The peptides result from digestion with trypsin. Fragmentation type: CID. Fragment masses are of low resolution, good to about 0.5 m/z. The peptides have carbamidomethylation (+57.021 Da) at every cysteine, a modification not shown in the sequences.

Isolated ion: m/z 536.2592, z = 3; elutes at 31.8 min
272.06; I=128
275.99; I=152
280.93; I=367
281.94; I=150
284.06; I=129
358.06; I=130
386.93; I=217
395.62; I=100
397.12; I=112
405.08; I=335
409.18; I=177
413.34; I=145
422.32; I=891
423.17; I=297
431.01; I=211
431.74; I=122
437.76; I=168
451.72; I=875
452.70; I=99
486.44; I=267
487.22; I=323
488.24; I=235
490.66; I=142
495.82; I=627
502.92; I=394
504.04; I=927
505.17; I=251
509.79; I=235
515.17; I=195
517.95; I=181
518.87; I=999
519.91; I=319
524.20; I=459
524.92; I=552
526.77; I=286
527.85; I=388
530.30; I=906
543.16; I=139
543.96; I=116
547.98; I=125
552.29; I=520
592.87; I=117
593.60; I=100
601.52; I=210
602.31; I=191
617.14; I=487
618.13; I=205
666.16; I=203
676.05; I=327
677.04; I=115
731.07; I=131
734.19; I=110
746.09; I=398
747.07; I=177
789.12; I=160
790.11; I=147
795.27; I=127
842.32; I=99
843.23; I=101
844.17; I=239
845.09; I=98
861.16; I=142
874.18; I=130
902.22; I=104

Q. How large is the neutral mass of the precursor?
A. Mass (neutral) 1605.756 Da, computed as (m/z − 1.00728) × 3.

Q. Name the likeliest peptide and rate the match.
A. QKMDETGAELVEEK (very high, 99%)

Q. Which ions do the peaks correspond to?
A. 275.99 (y2+), 395.62 (b7++), 405.08 (y3+), 409.18 (y7++), 431.01 (b8++), 437.76 (y8++), 495.82 (b9++), 502.92 (b4+), 504.04 (y4+), 505.17 (y4+ isotope), 530.30 (prec-H2O+++), 552.29 (b10++), 617.14 (y5+), 618.13 (y5+ isotope), 666.16 (b12++), 676.05 (y12++), 746.09 (y6+), 747.07 (y6+ isotope), 861.16 (b8+), 874.18 (y8+)

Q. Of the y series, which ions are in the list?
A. y2, y3, y4, y5, y6, y7, y8 and y12.

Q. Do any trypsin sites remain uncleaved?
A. Missed sites: 1, after K2.

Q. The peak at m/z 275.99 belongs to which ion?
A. That's y2+ at m/z 275.99, in other words the last 2 residues (EK), charge 1+.